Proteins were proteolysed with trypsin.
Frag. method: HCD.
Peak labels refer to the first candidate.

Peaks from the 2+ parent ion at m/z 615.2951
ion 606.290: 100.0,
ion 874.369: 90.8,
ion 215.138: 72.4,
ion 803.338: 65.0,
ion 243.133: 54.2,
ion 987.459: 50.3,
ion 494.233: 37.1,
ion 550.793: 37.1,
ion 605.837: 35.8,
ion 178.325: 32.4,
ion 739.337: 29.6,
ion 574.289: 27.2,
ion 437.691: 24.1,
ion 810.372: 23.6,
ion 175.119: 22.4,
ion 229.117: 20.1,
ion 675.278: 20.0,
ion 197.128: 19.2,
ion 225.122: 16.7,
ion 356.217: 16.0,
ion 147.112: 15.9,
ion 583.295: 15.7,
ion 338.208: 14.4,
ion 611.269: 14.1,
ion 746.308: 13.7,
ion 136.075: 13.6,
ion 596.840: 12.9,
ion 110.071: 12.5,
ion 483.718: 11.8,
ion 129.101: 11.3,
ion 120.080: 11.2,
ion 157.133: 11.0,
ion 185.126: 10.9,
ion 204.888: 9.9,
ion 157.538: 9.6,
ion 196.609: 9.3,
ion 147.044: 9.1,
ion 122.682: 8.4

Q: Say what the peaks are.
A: 147.112 is y1, 675.278 is y5, 746.308 is y6, 803.338 is y7, 874.369 is y8, 437.691 is y8^2, 987.459 is y9, 494.233 is y9^2, 243.133 is b2, 356.217 is b3, 129.101 is y1-H2O, 739.337 is y7-CH4SO, 810.372 is y8-CH4SO, 225.122 is b2-H2O, 338.208 is b3-H2O, 215.138 is a2, 583.295 is precursor-CH4SO^2, 606.290 is precursor-H2O^2, 110.071 is Imm-H

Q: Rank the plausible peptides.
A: ELLAGAHEM(ox)DK - 0.99

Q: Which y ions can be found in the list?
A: y1, y5, y6, y7, y8 and y9.